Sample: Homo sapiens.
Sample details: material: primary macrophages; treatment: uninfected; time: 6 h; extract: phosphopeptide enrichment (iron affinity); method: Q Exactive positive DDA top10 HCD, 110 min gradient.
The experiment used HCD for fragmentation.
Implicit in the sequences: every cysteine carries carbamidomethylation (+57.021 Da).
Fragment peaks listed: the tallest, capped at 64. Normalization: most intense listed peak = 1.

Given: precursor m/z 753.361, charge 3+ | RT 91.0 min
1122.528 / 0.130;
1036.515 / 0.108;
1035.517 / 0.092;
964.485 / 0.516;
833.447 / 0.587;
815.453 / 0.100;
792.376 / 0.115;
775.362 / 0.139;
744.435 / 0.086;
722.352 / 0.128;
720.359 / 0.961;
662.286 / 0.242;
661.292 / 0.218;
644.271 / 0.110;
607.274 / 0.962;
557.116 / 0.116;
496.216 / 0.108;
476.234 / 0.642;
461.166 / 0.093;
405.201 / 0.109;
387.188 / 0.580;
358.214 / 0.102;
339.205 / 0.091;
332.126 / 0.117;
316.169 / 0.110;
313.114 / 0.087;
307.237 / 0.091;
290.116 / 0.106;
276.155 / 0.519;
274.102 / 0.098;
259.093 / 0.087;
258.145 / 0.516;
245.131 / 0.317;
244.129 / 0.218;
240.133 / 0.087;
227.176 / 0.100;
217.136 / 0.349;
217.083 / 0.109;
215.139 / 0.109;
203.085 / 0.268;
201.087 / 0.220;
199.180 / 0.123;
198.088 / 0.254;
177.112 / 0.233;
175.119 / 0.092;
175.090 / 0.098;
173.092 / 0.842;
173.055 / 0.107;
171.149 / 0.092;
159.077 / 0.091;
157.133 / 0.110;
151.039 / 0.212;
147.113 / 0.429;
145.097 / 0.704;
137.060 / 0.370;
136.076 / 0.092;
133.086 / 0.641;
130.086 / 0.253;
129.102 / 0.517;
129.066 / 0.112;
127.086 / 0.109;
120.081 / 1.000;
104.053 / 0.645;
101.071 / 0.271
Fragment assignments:
101.071	int. GA-CO
104.053	M immonium
120.081	F immonium
129.066	int. GA
129.102	y1-H2O+
130.086	y1-NH3+
145.097	a2+
147.113	y1+
159.077	int. AS
173.055	int. DG
173.092	b2+
175.090	int. AM-CO
199.180	int. LI-CO
201.087	int. AE
203.085	int. AM
215.139	int. LT
217.083	int. TD
217.136	int. ML-CO
227.176	int. LI
244.129	b3+
245.131	int. ML
258.145	y2-H2O+
259.093	int. EE
274.102	int. TDG
276.155	y2+
290.116	int. SAM
316.169	int. AML
332.126	int. MAE
358.214	int. MLI
387.188	y3-H2O+
405.201	y3+
476.234	y4+
607.274	y5+
661.292	b7-H2O+
720.359	y6+
775.362	b8-NH3+
833.447	y7+
964.485	y8+
1035.517	y9+
1036.515	y9+ isotope
Leading candidate: TAANSSFLTDGASAMLIMAEEK [very strong]
Elemental formula: C95H156N24O35S2
Monoisotopic mass: 2257.0606 Da
Share of listed intensity explained: 78%
Cleavages seen: 11 of 21
Taxon: Homo sapiens